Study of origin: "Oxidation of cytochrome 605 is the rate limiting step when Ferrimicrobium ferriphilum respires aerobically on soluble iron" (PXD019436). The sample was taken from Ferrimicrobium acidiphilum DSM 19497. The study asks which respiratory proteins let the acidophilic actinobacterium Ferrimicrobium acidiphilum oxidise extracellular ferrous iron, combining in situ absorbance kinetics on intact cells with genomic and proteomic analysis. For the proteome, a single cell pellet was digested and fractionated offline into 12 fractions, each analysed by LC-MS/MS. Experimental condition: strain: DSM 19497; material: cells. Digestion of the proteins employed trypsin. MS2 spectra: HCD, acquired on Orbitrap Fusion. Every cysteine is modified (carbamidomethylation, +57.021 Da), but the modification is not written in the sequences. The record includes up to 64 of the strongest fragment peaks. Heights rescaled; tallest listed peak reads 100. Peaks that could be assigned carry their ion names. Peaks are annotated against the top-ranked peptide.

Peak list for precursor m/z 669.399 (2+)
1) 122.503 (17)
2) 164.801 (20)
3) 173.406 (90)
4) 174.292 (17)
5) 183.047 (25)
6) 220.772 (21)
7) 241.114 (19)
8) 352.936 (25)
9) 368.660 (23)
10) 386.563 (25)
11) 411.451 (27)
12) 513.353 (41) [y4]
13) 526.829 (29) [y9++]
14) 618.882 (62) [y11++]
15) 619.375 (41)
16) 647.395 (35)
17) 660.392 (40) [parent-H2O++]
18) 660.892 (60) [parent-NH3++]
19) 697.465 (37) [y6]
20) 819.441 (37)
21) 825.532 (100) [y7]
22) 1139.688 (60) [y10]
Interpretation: TPSNIQAIRPLK
Confidence in the match: 0.99
Chemical formula: C59H104N18O17; Theoretical neutral mass: 1336.7827 Da; Intensity explained: 50%; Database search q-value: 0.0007; Species: Ferrimicrobium acidiphilum; Precursor neutral mass: 1336.783 Da